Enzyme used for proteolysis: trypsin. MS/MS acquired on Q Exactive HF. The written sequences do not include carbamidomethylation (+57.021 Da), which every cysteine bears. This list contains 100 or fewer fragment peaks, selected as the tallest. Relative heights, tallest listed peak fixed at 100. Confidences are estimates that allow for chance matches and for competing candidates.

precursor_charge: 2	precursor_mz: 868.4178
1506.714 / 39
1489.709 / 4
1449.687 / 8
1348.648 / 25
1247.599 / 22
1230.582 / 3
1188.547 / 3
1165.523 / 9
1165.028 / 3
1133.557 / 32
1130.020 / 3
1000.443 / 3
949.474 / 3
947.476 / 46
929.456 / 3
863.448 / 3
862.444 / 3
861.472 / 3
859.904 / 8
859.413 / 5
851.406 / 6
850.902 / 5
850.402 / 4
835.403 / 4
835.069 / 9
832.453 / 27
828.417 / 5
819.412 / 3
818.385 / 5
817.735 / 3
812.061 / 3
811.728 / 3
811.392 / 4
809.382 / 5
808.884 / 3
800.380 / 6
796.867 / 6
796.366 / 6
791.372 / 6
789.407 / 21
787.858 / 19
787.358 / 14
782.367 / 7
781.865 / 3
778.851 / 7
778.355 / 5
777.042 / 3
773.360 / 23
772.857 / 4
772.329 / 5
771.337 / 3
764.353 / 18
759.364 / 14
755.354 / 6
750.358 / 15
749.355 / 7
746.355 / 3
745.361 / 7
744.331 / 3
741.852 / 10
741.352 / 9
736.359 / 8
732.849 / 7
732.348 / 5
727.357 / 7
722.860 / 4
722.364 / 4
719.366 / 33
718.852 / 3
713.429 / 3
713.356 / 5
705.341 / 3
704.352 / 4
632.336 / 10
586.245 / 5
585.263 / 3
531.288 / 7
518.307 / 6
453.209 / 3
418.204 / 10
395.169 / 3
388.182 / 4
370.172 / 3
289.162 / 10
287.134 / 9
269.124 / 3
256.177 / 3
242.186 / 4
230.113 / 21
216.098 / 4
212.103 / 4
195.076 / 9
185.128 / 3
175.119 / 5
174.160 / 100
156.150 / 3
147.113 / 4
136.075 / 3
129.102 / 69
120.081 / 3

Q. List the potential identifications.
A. TQGTTNWDLSTLENR (confident)

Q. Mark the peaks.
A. y1 = 175.119, b2-H2O = 212.103, b2 = 230.113, b3-H2O = 269.124, b3 = 287.134, y2 = 289.162, b4-H2O = 370.172, b4 = 388.182, y3 = 418.204, y4 = 531.288, b6-H2O = 585.263, b6-NH3 = 586.245, y5 = 632.336, y6 = 719.366, b7-H2O = 771.337, b7-NH3 = 772.329, y14-H2O++ = 808.884, y14-NH3++ = 809.382, y7 = 832.453, precursor-H2O++ = 859.413, precursor-NH3++ = 859.904, y8 = 947.476, b9-NH3 = 1000.443, y9 = 1133.557, y10-NH3 = 1230.582, y10 = 1247.599, y11 = 1348.648, y12 = 1449.687, y13 = 1506.714

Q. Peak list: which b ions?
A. b2, b3 and b4.